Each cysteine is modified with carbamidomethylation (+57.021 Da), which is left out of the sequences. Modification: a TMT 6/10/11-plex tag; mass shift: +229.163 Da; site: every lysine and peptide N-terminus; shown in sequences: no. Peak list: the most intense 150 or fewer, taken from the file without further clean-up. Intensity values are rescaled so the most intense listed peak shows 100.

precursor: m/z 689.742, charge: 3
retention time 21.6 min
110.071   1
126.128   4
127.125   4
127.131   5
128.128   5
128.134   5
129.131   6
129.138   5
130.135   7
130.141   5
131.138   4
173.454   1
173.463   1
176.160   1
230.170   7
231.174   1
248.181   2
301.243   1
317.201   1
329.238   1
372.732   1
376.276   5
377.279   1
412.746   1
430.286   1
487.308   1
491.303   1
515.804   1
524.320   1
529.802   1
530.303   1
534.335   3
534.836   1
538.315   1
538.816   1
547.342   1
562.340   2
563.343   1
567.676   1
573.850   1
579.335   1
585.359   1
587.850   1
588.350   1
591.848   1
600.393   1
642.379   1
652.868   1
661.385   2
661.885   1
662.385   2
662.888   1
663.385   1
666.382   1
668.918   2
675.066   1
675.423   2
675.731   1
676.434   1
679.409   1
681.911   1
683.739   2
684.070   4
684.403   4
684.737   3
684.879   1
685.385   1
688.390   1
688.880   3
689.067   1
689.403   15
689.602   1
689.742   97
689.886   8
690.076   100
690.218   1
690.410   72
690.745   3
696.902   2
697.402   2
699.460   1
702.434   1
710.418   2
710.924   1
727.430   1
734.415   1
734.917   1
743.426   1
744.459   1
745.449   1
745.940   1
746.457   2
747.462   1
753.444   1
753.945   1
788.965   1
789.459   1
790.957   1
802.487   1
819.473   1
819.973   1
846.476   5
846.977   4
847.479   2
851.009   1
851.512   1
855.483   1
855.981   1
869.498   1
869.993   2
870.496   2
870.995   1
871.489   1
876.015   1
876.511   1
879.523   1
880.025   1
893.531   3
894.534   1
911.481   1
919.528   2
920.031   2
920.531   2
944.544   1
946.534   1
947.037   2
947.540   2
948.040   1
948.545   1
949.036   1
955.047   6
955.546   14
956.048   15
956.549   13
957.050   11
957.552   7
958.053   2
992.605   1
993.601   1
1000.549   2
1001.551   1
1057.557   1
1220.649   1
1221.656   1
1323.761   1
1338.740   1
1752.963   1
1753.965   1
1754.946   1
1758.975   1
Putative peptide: SLGTRPPHVFAIADK (near certain)
Formula: C89[13C]8H157N23[15N]2O24
Intensity explained: 71%
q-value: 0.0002
Protein: Unconventional myosin-VI (MYO6, Q9UM54)
Residues: 119-133
Measured neutral mass: 2066.204 Da
Order not fixed by the main ion series: T4-R5, P6-H8
Peak annotations: 110.07 Imm-H; 126.13 reporter ion; 127.13 reporter ion; 127.13 reporter ion; 128.13 reporter ion; 128.13 reporter ion; 129.13 reporter ion; 129.14 reporter ion; 130.14 reporter ion; 130.14 reporter ion; 131.14 reporter ion; 230.17 cleaved tag; 231.17 cleaved tag M+1; 317.20 b1; 372.73 b5^2+; 376.28 y1; 377.28 y1 M+1; 412.75 b6-NH3^2+; 430.29 b2; 487.31 b3; 491.30 y2; 529.80 b8-NH3^2+; 530.30 b8-NH3^2+ M+1; 538.32 b8^2+; 538.82 b8^2+ M+1; 562.34 y3; 563.34 y3 M+1; 579.34 b9-NH3^2+; 587.85 b9^2+; 588.35 b9^2+ M+1; 652.87 b10-NH3^2+; 661.39 b10^2+; 661.89 b10^2+ M+1; 662.39 y10^2+; 662.89 y10^2+ M+1; 663.39 y10^2+ M+2; 675.42 y4; 683.74 p-H2O^3+; 684.07 p-NH3^3+; 684.40 p-NH3^3+ M+1; 684.74 p-NH3^3+ M+2; 689.74 p^3+; 690.08 p^3+ M+1; 690.41 p^3+ M+2; 690.75 p^3+ M+3; 696.90 b11^2+; 697.40 b11^2+ M+1; 727.43 b5-NH3; 744.46 b5; 746.46 y5; 747.46 y5 M+1; 753.44 b12^2+; 753.95 b12^2+ M+1; 788.97 b13^2+; 790.96 y12^2+; 819.47 y13^2+; 819.97 y13^2+ M+1; 846.48 b14^2+; 846.98 b14^2+ M+1; 847.48 b14^2+ M+2; 876.02 y14^2+; 876.51 y14^2+ M+1; 893.53 y6; 894.53 y6 M+1; 992.61 y7; 993.60 y7 M+1; 1323.76 y10

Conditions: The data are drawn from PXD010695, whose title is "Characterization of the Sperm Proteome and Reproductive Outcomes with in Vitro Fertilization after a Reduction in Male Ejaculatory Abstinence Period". The sample was taken from Homo sapiens. Sample details: material: sperm from semen; clinical group: normal. The peptides come from proteins digested with trypsin. Which instrument and fragmentation? Orbitrap Fusion and HCD.